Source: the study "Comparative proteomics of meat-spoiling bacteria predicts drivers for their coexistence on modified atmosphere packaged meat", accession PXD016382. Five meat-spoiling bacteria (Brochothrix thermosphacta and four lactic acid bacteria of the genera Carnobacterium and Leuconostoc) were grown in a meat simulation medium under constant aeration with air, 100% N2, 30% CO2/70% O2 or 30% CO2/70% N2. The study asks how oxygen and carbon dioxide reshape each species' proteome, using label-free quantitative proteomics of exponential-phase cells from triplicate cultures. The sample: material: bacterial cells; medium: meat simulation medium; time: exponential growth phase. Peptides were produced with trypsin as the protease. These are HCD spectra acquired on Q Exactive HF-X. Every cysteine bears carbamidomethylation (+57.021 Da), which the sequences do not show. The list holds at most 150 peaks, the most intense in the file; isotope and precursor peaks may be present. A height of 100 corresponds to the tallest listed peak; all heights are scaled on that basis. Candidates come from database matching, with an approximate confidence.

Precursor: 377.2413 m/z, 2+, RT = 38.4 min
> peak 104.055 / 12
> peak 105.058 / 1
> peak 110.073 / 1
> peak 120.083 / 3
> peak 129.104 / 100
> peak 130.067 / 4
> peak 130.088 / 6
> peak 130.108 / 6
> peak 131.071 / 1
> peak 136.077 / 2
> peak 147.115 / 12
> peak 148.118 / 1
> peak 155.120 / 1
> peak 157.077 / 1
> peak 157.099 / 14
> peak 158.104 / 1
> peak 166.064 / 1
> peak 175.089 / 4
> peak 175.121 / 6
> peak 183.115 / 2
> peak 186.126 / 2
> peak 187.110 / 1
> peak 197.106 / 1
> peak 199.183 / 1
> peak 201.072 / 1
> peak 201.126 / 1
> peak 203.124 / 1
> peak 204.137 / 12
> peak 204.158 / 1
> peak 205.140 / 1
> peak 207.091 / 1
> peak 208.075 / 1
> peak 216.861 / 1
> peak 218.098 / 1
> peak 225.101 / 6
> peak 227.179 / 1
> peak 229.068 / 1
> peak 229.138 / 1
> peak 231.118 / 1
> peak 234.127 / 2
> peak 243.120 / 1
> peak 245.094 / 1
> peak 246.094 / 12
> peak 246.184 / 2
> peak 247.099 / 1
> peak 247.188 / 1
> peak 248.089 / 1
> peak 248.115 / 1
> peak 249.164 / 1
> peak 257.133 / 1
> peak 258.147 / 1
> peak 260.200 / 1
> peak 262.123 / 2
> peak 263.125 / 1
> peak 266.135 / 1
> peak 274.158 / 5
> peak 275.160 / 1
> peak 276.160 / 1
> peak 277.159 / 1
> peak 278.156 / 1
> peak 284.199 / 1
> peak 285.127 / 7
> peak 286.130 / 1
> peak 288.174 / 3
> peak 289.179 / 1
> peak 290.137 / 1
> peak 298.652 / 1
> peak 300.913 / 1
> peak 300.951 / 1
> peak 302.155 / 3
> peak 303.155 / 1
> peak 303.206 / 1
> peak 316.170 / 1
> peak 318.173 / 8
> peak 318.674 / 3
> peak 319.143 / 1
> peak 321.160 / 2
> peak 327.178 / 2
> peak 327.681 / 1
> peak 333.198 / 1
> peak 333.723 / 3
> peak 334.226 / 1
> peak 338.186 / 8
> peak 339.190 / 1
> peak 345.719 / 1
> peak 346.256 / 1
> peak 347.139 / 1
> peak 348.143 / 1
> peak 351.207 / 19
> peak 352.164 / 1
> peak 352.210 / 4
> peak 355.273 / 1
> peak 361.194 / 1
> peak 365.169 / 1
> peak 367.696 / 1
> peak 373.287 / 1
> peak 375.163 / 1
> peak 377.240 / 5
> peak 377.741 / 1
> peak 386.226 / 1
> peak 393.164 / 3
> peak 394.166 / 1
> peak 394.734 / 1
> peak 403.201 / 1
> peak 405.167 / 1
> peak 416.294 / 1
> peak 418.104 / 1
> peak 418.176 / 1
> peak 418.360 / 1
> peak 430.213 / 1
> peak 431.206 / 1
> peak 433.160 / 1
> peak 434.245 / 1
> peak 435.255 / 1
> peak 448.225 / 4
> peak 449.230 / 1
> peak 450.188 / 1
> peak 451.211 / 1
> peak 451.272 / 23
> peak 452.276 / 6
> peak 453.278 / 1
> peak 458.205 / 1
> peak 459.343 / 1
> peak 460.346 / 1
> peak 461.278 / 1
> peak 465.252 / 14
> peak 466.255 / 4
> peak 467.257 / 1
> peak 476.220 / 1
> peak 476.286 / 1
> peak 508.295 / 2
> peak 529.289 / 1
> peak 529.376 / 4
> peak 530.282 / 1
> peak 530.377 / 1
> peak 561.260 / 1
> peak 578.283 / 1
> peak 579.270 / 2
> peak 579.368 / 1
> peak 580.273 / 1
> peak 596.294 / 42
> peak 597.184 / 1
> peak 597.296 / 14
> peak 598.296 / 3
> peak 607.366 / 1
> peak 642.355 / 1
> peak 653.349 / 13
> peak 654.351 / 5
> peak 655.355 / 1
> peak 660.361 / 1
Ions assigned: y1 +K at 147.115, y2 +V at 246.184, y3 +G at 303.206, y4 +L at 416.294, y5 +L at 529.376, y6(2+) +H at 333.723, b2 +SH at 225.101, b3 +L at 338.186, b4 +L at 451.272, b5 +G at 508.295, b6 +V at 607.366, y1-H2O at 129.104, y1-NH3 at 130.088, b2-H2O at 207.091, a2 at 197.106, a6 at 579.368, prec(2+) at 377.240, imm H at 110.073, y1-H2O 13C at 130.108, y1 13C at 148.118, y6(2+) 13C at 334.226, b3 13C at 339.190, prec(2+) 13C at 377.741, b4 13C at 452.276, b4 13C2 at 453.278, y5 13C at 530.377
Top candidate: SHLLGVK
Estimated probability: 99%
Molecular formula: C34H60N10O9; Theoretical neutral mass: 752.4545 Da; Explained intensity: 39%; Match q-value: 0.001; Observed mass: 752.468 Da; Specificity: one end was not made by the enzyme; Order not shown by the fragments: none